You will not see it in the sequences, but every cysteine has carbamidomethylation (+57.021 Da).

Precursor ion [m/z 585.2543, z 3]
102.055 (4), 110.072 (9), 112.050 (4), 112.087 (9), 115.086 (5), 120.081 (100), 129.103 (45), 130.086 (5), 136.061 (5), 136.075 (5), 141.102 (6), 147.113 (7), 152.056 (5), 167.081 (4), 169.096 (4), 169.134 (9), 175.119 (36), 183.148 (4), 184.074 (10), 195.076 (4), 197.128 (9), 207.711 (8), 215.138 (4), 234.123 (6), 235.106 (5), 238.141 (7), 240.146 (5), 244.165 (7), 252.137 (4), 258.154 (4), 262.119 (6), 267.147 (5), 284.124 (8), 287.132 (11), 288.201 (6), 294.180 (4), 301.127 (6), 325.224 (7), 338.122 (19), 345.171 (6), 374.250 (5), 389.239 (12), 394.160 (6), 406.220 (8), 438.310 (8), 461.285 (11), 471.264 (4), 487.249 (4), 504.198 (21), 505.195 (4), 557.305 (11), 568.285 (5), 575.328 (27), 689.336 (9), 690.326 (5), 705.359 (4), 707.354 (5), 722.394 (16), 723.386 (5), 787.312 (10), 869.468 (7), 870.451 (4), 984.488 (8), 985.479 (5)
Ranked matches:
* RT(+79.97)PS(+79.97)PADFFNSAKR (confident)
Mods: phosphorylation on T2 and phosphorylation on S4; Chemical formula: C70H110N22O27P2; Calculated monoisotopic mass: 1752.7386 Da; Precursor error: +1.4 ppm; Protein match: Peroxin 22-like protein (NCU03549, Q1K4L9); Protein positions: 90-103; Taxon: Neurospora crassa; Neutral mass: 1752.741 Da; Residues the ladder does not order: R1-T2, P3-A6, A12-K13
Peak annotations: y1 at 175.119; y3 at 374.250; y4 at 461.285; y5 at 575.328; y6 at 722.394; y7 at 869.468; y8 at 984.488; b2 at 338.122; y6-17 at 705.359; y10-17^2+ at 568.285; b2-98 at 240.146; b4-98 at 504.198; b5-98^2+ at 301.127; b7-98 at 787.312; b7-98^2+ at 394.160; int. PA-28 at 141.102; int. PA at 169.096; int. FN-28 at 234.123; int. FN at 262.119; int. PAD at 284.124; imm R-17 at 112.087; imm F at 120.081

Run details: The sample was prepared from Neurospora crassa. Protease for the digest: trypsin. Acquisition instrument: Q Exactive.